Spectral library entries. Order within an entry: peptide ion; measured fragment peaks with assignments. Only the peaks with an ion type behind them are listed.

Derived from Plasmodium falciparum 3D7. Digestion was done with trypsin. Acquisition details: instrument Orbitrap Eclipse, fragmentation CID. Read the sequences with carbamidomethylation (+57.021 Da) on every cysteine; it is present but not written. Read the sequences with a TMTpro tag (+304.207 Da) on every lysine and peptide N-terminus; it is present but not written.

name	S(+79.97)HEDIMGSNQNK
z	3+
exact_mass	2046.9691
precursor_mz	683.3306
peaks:
[378.186,28.2] [b(4)-H3PO4++]
[427.174,10.7] [b(4)++]
[434.728,43.5] [b(5)-H3PO4++]
[451.320,64.8] [y(1)]
[467.257,10.3] [y(6)-H2O++]
[467.751,10.8] [y(6)-NH3++]
[476.263,10.7] [y(6)++]
[483.716,43.0] [b(5)++]
[500.248,33.0] [b(6)-H3PO4++]
[528.759,25.2] [b(7)-H3PO4++]
[532.777,7.5] [y(7)-H2O++]
[533.270,15.4] [y(7)-NH3++]
[541.784,28.6] [y(7)++]
[548.337,8.7] [y(2)-NH3]
[549.237,23.1] [b(6)++]
[565.364,100.0] [y(2)]
[572.275,14.2] [b(8)-H3PO4++]
[577.748,17.9] [b(7)++]
[598.325,7.6] [y(8)++]
[612.259,24.9] [b(8)-H2O++]
[629.297,33.0] [b(9)-H3PO4++]
[669.280,18.0] [b(9)-H2O++]
[676.397,13.7] [y(3)-NH3]
[693.326,50.9] [b(10)-H3PO4++]
[693.423,23.8] [y(3)]
[733.804,10.7] [b(10)-NH3++]
[738.316,7.2] [b(3)]
[742.317,54.3] [b(10)++]
[750.348,19.0] [b(11)-H3PO4++]
[750.847,19.2] [b(11)-H3PO4++ iso1]
[755.365,10.4] [b(4)-H3PO4]
[790.439,11.1] [y(4)-NH3]
[790.824,8.5] [b(11)-NH3++]
[799.336,25.2] [b(11)++]
[807.465,24.5] [y(4)]
[853.342,9.9] [b(4)]
[868.450,17.9] [b(5)-H3PO4]
[877.472,10.3] [y(5)-NH3]
[894.498,14.0] [y(5)]
[934.494,28.4] [y(6)-NH3]
[951.519,45.5] [y(6)]
[966.427,26.8] [b(5)]
[999.490,16.9] [b(6)-H3PO4]
[1082.560,9.9] [y(7)]
[1097.468,24.5] [b(6)]
Posterior probability: 99%

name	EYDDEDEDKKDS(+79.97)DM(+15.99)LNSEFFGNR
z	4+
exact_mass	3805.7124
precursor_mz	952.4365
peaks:
[434.259,7.6] [b(1)]
[493.252,8.0] [y(4)]
[640.321,14.9] [y(5)]
[712.349,25.7] [b(3)]
[727.380,5.7] [b(10)+++]
[727.713,12.3] [b(10)+++ iso1]
[765.722,42.4] [b(11)+++]
[831.412,15.6] [y(15)+++]
[856.399,8.9] [y(7)]
[859.728,18.5] [b(13)+++]
[936.436,25.0] [parent-CH4SO++++]
[936.689,100.0] [parent-CH4SO++++ iso1]
[936.939,80.2] [parent-CH4SO++++ iso2]
[970.443,6.7] [y(8)]
[1071.445,34.1] [b(6)]
[1166.558,12.7] [y(10)-CH4SO]
[1230.562,25.7] [y(10)]
[1315.516,34.7] [b(8)]
[1414.611,6.5] [y(12)-H3PO4]
[1512.588,10.0] [y(12)]
Posterior probability: 99%

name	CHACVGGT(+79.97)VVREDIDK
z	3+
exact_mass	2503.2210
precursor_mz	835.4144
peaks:
[305.215,7.8] [intact tag]
[451.321,70.3] [y(1)]
[465.246,14.9] [b(1)]
[540.306,7.8] [y(6)++]
[565.264,8.7] [b(8)-H3PO4++]
[566.349,12.3] [y(2)]
[589.839,20.2] [y(7)++]
[602.305,17.2] [b(2)]
[639.373,52.4] [y(8)++]
[673.342,16.3] [b(3)]
[679.432,50.9] [y(3)]
[737.912,13.4] [y(11)-H3PO4++]
[742.379,11.4] [b(11)-H3PO4++]
[791.373,15.0] [b(11)++]
[855.900,10.0] [b(12)++]
[864.418,63.3] [b(13)-H3PO4++]
[867.462,16.8] [y(13)-H3PO4++]
[902.982,16.7] [y(14)-H3PO4++]
[905.489,7.3] [y(5)-H2O]
[913.407,32.4] [b(13)++]
[923.503,12.8] [y(5)]
[932.440,14.7] [b(5)]
[971.511,30.3] [y(15)-H3PO4++]
[978.473,100.0] [b(15)-H3PO4++]
[1027.461,36.9] [b(15)++]
[1129.524,32.0] [b(8)-H3PO4]
[1228.588,10.7] [b(9)-H3PO4]
Posterior probability: 99%